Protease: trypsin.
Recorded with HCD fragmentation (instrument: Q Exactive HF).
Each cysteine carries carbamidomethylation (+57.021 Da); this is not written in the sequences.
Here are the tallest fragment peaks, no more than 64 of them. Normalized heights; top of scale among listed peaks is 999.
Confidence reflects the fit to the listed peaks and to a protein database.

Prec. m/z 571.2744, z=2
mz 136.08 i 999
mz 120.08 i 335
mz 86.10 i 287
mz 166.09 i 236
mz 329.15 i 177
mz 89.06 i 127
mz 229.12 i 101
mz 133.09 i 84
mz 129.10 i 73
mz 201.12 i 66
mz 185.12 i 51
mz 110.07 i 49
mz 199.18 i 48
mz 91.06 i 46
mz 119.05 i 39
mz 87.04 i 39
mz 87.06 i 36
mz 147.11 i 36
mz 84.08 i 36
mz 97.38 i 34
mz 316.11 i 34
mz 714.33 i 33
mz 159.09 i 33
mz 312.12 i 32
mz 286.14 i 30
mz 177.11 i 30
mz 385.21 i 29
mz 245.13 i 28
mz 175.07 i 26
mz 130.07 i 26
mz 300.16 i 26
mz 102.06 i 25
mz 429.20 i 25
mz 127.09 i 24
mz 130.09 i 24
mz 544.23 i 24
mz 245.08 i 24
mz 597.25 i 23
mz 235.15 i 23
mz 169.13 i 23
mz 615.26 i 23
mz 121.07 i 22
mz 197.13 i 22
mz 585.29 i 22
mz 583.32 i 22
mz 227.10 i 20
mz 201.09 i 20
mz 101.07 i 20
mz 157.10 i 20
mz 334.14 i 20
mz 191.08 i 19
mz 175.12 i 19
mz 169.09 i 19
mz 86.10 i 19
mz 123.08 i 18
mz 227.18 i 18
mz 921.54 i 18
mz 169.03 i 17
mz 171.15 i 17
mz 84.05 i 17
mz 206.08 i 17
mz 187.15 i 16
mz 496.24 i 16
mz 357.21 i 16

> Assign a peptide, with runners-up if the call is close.
VEAEDLGVYF (prob. 99%)

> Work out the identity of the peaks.
* 84.05 = imm. E-H2O
* 86.10 = imm. L/I
* 102.06 = imm. E
* 120.08 = imm. F
* 129.10 = GV-CO internal
* 136.08 = imm. Y
* 157.10 = GV internal
* 166.09 = y1
* 201.09 = EA internal
* 201.12 = a2
* 229.12 = b2
* 245.08 = ED internal
* 286.14 = DLG internal
* 300.16 = b3
* 316.11 = AED internal
* 329.15 = y2
* 385.21 = DLGV internal
* 429.20 = b4
* 544.23 = b5
* 714.33 = b7